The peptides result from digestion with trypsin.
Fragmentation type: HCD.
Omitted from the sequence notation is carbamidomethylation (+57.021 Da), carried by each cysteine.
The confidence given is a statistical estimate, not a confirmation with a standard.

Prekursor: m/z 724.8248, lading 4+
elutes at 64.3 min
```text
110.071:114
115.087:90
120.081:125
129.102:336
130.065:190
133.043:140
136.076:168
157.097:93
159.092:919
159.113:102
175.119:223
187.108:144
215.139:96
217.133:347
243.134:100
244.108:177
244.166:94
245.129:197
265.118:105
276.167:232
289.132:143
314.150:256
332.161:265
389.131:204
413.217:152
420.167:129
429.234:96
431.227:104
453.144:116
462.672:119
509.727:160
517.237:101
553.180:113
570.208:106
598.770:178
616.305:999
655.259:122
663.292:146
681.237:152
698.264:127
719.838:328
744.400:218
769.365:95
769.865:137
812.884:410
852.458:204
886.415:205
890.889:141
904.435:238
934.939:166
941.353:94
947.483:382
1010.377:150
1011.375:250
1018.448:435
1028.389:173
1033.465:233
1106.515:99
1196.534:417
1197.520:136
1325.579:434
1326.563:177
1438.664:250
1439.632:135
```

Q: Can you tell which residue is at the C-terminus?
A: Arginine, R.

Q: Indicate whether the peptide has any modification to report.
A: Yes: citrullination on R1.

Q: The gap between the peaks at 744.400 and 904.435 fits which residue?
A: It works out to 160.035, which fits cysteine (C) with carbamidomethylation (residue mass 160.031).

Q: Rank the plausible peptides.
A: R[Deamidated]DHCQWGSPFSVIEYECKPNETR
Certainty: strong

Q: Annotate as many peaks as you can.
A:
mz,ion
110.071,H immonium
120.081,F immonium
133.043,C(cam) immonium
136.076,Y immonium
159.092,W immonium
159.113,int(SV-CO)
175.119,y1
187.108,int(SV)
215.139,int(IE-CO)
243.134,int(IE)
244.108,int(WG)
245.129,a2
276.167,y2
289.132,int(CK)
314.150,int(SPF-H2O)
332.161,int(SPF)
429.234,int(SVIE)
431.227,int(PFSV)
453.144,int(YEC)
462.672,b7-NH3^2+
517.237,y8^2+
553.180,b4-NH3
570.208,b4
598.770,y9^2+
616.305,y5
663.292,y10^2+
681.237,b5-NH3
698.264,b5
719.838,y11^2+
744.400,y6
769.365,y12^2+
769.865,y12^2+ 13C
812.884,y13^2+
886.415,y14^2+
904.435,y7
934.939,y15^2+
941.353,b7
1010.377,b8-H2O
1011.375,b8-NH3
1028.389,b8
1033.465,y8
1196.534,y9
1325.579,y10
1438.664,y11

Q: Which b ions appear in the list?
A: b4, b5, b7 and b8.

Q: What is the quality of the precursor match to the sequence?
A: The error is -0.1 ppm, given a calculated m/z of 724.8249.

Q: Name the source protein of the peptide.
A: CB1 cannabinoid receptor-interacting protein 1 (CNRIP1, Q96F85), residues 131 to 153.

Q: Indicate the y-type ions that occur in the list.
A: y1, y2, y5, y6, y7, y8, y9, y10, y11, y12, y13, y14 and y15.